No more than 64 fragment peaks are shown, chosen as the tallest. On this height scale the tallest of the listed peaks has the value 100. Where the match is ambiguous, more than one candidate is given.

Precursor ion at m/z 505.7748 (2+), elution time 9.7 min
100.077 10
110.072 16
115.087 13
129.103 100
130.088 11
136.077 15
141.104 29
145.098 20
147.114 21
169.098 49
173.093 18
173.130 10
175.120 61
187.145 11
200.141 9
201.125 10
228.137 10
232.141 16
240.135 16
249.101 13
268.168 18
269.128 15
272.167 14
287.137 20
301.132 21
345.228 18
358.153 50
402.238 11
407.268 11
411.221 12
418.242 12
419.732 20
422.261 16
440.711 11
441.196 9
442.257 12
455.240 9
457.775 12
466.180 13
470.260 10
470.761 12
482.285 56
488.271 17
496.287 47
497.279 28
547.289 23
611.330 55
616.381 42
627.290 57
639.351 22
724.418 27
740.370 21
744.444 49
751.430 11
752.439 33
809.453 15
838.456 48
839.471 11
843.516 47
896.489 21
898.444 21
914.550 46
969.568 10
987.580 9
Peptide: ATNLEHLGR [near certain, 99%]
Chemical formula: C42H71N15O14
Monoisotopic mass: 1009.5305 Da
Mass error: +4.5 ppm
Matched intensity: 28%
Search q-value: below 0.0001
Protein match: 3-methylornithine synthase (DEACI_1622, A0A8S0X241)
Residues: 17-25
Precursor neutral mass: 1009.535 Da
Residues the ladder does not order: none
Fragment annotation: 175.12 is y1, 482.29 is y4, 611.33 is y5, 838.46 is y7, 724.42 is y6, 419.73 is y7^2+, 145.10 is a2, 287.14 is b3, 345.23 is y3, 173.09 is b2, 232.14 is y2, 110.07 is H immonium, 269.13 is b3-18, 470.76 is y8^2+ isotope, 411.22 is y7-17^2+, 470.26 is y8^2+

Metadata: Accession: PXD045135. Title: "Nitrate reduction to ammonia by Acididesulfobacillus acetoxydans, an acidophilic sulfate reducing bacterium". The sample was sourced from Acididesulfobacillus acetoxydans. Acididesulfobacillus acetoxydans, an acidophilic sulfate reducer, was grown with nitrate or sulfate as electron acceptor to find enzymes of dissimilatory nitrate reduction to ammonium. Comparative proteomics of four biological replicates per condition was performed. Recorded for this sample: strain: DSM 29876; material: cells; medium: anoxic basal medium with glycerol and yeast extract; time: mid-exponential phase; treatment: nitrate as electron acceptor (20 mM nitrate). Digestion: trypsin. Note that the data were acquired on Orbitrap Exploris 480 with HCD fragmentation.